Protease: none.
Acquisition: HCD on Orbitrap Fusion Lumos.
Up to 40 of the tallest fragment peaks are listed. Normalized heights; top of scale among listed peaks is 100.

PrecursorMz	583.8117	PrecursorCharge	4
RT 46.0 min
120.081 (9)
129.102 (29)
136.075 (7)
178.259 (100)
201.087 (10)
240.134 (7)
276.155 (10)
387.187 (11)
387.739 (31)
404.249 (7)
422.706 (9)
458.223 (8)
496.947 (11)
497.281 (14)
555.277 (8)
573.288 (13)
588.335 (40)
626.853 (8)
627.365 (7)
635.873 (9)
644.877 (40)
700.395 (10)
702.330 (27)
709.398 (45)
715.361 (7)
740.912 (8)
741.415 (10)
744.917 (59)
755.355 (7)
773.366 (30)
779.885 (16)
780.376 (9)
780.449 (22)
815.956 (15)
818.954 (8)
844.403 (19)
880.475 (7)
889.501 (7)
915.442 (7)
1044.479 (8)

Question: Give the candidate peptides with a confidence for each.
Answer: (ac)-SEKSVEAAAELSAKDLKEKKE
Match confidence: 0.99

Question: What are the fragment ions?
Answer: 201.087 -> internal EA, 276.155 -> y2, 387.187 -> b3, 387.739 -> y6^2+, 404.249 -> y3, 422.706 -> b8^2+, 458.223 -> b9^2+, 496.947 -> y13^3+, 497.281 -> y13^3+ M+1, 555.277 -> b5-H2O, 573.288 -> b5, 588.335 -> y10^2+, 635.873 -> y11-H2O^2+, 644.877 -> y11^2+, 700.395 -> y12-H2O^2+, 702.330 -> b6, 709.398 -> y12^2+, 744.917 -> y13^2+, 755.355 -> b7-H2O, 773.366 -> b7, 779.885 -> b15^2+, 815.956 -> y15^2+, 844.403 -> b8, 880.475 -> y16^2+, 889.501 -> y7, 915.442 -> b9, 1044.479 -> b10